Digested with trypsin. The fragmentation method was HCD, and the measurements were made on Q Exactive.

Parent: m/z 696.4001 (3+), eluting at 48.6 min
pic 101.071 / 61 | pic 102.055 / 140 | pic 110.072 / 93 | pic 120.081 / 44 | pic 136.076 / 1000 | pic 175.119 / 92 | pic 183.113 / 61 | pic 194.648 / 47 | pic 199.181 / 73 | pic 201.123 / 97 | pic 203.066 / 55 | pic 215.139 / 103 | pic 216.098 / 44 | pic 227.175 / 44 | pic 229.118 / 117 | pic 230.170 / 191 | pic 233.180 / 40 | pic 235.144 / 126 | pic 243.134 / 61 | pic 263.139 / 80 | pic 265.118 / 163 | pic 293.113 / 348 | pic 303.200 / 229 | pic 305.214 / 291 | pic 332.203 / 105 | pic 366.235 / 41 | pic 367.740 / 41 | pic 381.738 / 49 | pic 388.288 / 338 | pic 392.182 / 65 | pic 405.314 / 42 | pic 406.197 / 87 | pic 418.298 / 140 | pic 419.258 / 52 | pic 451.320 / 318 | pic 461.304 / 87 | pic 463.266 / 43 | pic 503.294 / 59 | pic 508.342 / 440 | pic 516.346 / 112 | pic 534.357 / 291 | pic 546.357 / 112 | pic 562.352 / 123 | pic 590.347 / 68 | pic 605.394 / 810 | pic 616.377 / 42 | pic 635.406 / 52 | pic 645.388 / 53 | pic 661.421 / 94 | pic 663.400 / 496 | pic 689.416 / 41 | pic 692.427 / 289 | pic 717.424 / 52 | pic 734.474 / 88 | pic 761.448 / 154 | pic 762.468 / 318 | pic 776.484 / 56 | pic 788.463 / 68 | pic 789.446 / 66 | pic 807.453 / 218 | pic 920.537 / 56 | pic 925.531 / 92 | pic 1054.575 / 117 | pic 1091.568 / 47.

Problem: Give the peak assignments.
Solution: 451.320 y1 | 508.342 y2 | 605.394 y3 | 303.200 y3²⁺ | 692.427 y4 | 807.453 y5 | 920.537 y6 | 534.357 b2 | 663.400 b3 | 332.203 b3²⁺ | 762.468 b4 | 381.738 b4²⁺ | 925.531 b5 | 463.266 b5²⁺ | 1054.575 b6 | 789.446 y5-H2O | 516.346 b2-H2O | 645.388 b3-H2O | 635.406 a3 | 734.474 a4 | 199.181 int(LL-CO) | 201.123 int(EV-CO) | 203.066 int(DS) | 215.139 int(EL-CO) | 227.175 int(LL) | 229.118 int(EV) | 235.144 int(VY-CO) | 243.134 int(EL) | 263.139 int(VY) | 265.118 int(YE-CO) | 293.113 int(YE) | 392.182 int(EVY) | 406.197 int(YEL) | 562.352 int(K[TMTpro]E) | 661.421 int(K[TMTpro]EV) | 102.055 imm. E | 136.076 imm. Y | 305.214 whole tag

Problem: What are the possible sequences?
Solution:
1. TK[TMTpro]EVYELLDSPGK[TMTpro] - confident

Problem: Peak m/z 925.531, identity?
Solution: The peak at m/z 925.531 is assigned to b5, which represents the first 5 residues (TKEVY), charge 1+.